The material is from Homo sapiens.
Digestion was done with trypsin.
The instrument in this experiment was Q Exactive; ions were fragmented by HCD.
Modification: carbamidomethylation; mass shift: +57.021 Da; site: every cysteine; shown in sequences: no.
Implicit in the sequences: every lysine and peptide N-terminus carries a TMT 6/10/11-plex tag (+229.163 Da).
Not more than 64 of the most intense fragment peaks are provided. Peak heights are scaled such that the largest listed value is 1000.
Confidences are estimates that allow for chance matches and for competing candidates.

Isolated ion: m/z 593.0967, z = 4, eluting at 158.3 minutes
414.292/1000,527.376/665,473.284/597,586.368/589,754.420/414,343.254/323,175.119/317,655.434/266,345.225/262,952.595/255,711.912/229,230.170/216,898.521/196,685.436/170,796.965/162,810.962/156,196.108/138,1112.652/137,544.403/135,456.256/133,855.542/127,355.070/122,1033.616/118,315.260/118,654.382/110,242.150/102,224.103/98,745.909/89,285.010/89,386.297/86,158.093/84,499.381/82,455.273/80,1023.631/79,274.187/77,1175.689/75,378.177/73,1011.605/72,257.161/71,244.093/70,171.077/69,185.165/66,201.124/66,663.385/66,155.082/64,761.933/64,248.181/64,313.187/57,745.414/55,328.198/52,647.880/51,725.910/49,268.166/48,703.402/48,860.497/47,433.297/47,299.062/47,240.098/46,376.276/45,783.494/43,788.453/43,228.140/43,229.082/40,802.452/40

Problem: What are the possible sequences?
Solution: LALQQDLTSM[Oxidation]APGLVIQAVR (prob. 0.90)

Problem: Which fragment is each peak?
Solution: y1 (175.12); y2 (274.19); y3 (345.23); y4 (473.28); y5 (586.37); y6 (685.44); y8 (855.54); y9 (952.60); y10 (1023.63); b1 (343.25); b2 (414.29); b3 (527.38); b4 (655.43); b5 (783.49); b6 (898.52); b7 (1011.61); b8 (1112.65); y1-NH3 (158.09); y2-NH3 (257.16); y3-NH3 (328.20); y4-H2O (455.27); y4-NH3 (456.26); a1 (315.26); a2 (386.30); a3 (499.38); internal PG (155.08); internal LQ (242.15); internal QD (244.09); internal PGL (268.17); internal ALQ (313.19); cleaved tag (230.17)

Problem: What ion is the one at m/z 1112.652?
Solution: m/z 1112.652: b8, the first 8 residues (LALQQDLT), charge 1+.